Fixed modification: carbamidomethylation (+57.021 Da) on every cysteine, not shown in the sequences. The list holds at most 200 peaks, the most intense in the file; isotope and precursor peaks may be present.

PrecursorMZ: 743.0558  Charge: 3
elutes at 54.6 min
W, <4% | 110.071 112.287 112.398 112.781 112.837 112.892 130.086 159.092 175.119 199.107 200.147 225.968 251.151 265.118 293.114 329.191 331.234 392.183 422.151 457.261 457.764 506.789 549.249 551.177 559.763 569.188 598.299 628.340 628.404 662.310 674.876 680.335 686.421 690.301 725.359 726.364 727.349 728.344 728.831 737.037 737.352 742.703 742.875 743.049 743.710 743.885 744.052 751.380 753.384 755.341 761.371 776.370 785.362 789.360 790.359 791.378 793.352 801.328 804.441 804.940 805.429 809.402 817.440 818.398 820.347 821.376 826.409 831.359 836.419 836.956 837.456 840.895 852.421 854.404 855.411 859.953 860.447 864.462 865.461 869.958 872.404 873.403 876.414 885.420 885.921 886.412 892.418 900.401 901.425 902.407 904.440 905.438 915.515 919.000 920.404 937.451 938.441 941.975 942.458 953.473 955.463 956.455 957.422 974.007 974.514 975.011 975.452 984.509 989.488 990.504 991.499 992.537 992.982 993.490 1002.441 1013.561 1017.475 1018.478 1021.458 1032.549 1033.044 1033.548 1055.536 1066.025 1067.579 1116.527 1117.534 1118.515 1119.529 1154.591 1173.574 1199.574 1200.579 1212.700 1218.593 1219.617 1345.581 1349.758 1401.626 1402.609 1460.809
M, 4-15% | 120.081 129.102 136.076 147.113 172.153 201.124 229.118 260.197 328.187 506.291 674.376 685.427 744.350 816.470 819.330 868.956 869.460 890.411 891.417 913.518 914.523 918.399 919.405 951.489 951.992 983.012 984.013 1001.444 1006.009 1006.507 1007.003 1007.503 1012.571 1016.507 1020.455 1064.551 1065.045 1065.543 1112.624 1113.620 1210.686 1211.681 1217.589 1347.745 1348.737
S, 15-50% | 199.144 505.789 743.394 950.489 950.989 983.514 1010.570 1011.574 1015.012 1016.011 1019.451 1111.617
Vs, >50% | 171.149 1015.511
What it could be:
1) VVEYEM(ox)LHVTPPMGPSLAIK 99%
Modifications: oxidation on M6
Elemental formula: C101H163N23O29S2
Precursor mass error: +1.2 ppm
Intensity explained: 72%
Cleavages seen: 16 of 19
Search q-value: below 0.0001
Observed mass: 2226.146 Da
Stretches of unproven order: M6-L7, P15-L17
Matched peaks: y1 147.113 | y2 260.197 | y3 331.234 | y6 628.404 | y7 685.427 | y8 816.470 | y9 913.518 | y9²⁺ 457.261 | y10 1010.570 | y10²⁺ 505.789 | y11 1111.617 | y12 1210.686 | y13 1347.745 | y13²⁺ 674.376 | y15²⁺ 804.441 | y16²⁺ 868.956 | y17²⁺ 950.489 | y18²⁺ 1015.012 | y19²⁺ 1064.551 | b2 199.144 | b3 328.187 | b8 1017.475 | b10 1217.589 | y1-H2O 129.102 | y1-NH3 130.086 | y16-CH4SO²⁺ 836.956 | y16-H2O²⁺ 859.953 | y17-NH3²⁺ 941.975 | y18-CH4SO²⁺ 983.012 | y18-H2O²⁺ 1006.009 | y19-CH4SO²⁺ 1032.549 | y19-H2O²⁺ 1055.536 | b8-CH4SO 953.473 | b10-H2O 1199.574 | b14-H2O²⁺ 791.378 | a2 171.149 | internal TP 199.107 | internal VT 201.124 | internal VE 229.118 | internal LH 251.151 | internal EY-CO 265.118 | internal EY 293.114 | internal VEY 392.183 | internal EYEM(ox) 569.188 | Imm-H 110.071 | Imm-Y 136.076 | a2 isotope 172.153 | b2 isotope 200.147 | b3 isotope 329.191 | y9²⁺ isotope 457.764 | y10²⁺ isotope 506.291 | y10²⁺ 2nd isotope 506.789 | y13²⁺ isotope 674.876 | y15²⁺ isotope 804.940 | y16-CH4SO²⁺ isotope 837.456 | y16-H2O²⁺ isotope 860.447 | y16²⁺ isotope 869.460 | y16²⁺ 2nd isotope 869.958 | y9 isotope 914.523 | y17²⁺ isotope 950.989 | y17²⁺ 2nd isotope 951.489 | y17²⁺ 3rd isotope 951.992 | y18-CH4SO²⁺ isotope 983.514 | y18-CH4SO²⁺ 2nd isotope 984.013 | y18-CH4SO²⁺ 3rd isotope 984.509 | y18-H2O²⁺ isotope 1006.507 | y18-H2O²⁺ 2nd isotope 1007.003 | y18-H2O²⁺ 3rd isotope 1007.503 | y10 isotope 1011.574 | y10 2nd isotope 1012.571 | y18²⁺ isotope 1015.511 | y18²⁺ 2nd isotope 1016.011 | y18²⁺ 3rd isotope 1016.507 | b8 isotope 1018.478 | y19-CH4SO²⁺ isotope 1033.044 | y19-CH4SO²⁺ 2nd isotope 1033.548 | y19²⁺ isotope 1065.045 | y19²⁺ 2nd isotope 1065.543 | y11 isotope 1112.624 | y11 2nd isotope 1113.620 | b10-H2O isotope 1200.579 | y12 isotope 1211.681 | b10 isotope 1218.593 | y13 isotope 1348.737

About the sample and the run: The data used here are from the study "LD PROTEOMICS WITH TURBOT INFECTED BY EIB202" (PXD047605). Sample from Scophthalmus maximus. Sample conditions: material: liver lipid droplets; time: 48 hours post-injection; treatment: PBS injection (control). Proteins were subjected to digestion with trypsin. The fragmentation method was HCD, and the measurements were made on Q Exactive HF.